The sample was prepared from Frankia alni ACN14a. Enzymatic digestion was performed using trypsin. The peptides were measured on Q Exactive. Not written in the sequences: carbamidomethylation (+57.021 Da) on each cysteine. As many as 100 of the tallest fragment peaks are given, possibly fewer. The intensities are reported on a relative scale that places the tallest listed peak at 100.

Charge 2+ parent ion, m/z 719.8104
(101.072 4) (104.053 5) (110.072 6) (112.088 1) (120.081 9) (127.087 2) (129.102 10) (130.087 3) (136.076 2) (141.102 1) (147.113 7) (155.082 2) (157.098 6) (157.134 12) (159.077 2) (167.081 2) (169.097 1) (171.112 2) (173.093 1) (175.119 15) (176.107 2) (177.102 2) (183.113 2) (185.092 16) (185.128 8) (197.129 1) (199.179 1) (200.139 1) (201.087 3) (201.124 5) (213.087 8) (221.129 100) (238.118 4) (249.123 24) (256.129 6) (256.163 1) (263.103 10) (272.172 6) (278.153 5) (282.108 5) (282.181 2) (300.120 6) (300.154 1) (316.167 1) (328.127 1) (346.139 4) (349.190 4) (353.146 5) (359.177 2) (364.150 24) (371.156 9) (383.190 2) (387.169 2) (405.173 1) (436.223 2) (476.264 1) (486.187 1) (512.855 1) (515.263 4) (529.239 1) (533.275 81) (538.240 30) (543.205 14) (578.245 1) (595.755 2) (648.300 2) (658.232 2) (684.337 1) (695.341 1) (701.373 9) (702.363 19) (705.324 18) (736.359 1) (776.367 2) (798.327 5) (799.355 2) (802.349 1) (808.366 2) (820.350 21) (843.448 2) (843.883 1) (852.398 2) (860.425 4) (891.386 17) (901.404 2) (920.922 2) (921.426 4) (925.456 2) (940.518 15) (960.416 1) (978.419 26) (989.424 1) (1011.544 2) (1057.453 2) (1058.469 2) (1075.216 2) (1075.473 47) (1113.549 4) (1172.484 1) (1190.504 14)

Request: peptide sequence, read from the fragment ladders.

The uncharged mass of the precursor at m/z 719.8104 (2+) is 1437.606 Da.

Here is the y series, read from the C-terminus and starting from water plus a proton (19.018):
y1 147.113: +128.095 = K
y2 278.153: +131.040 = M
y3 349.190: +71.037 = A
y4 436.223: +87.033 = S
y5 533.275: +97.052 = P
y6 648.300: +115.025 = D
y7 705.324: +57.024 = G
y8 820.350: +115.026 = D
y9 891.386: +71.036 = A
y10 978.419: +87.033 = S
y11 1075.473: +97.054 = P
y12 1190.504: +115.031 = D
MH+ minus the last y ion: 248.11 = a gap consistent with F + T

b ions read from the N-terminal end; the starting point is a proton (1.007):
b2 249.123: +248.116 = a gap consistent with F + T
b3 364.150: +115.027 = D

From these steps alone: [gap 248.116]DPSADGDPSAMK.

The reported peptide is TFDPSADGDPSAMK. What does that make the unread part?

248.116 Da is TF, whose residues add up to 248.116.
The whole peptide comes to 1437.608 Da, against 1437.606 measured.

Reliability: 99%
Peak labels: {"147.113": "y(1)", "278.153": "y(2)", "349.190": "y(3)", "436.223": "y(4)", "533.275": "y(5)", "648.300": "y(6)", "705.324": "y(7)", "820.350": "y(8)", "891.386": "y(9)", "978.419": "y(10)", "1075.473": "y(11)", "538.240": "y(11) 2+", "1190.504": "y(12)", "595.755": "y(12) 2+", "249.123": "b(2)", "364.150": "b(3)", "129.102": "y(1)-H2O", "130.087": "y(1)-NH3", "515.263": "y(5)-H2O", "960.416": "y(10)-H2O", "1057.453": "y(11)-H2O", "529.239": "y(11)-H2O 2+", "1172.484": "y(12)-H2O", "346.139": "b(3)-H2O", "221.129": "a(2)", "157.098": "int(PS-CO)", "159.077": "int(SA)", "167.081": "int(PS-H2O)", "185.092": "int(PS)", "213.087": "int(DP)", "238.118": "int(PSA-H2O)", "256.129": "int(PSA)", "263.103": "int(FD)", "282.108": "int(DPS-H2O)", "300.120": "int(DPS)", "371.156": "int(DPSA)", "387.169": "int(PSAM)", "543.205": "int(PSADGD)", "104.053": "imm(M)", "120.081": "imm(F)"}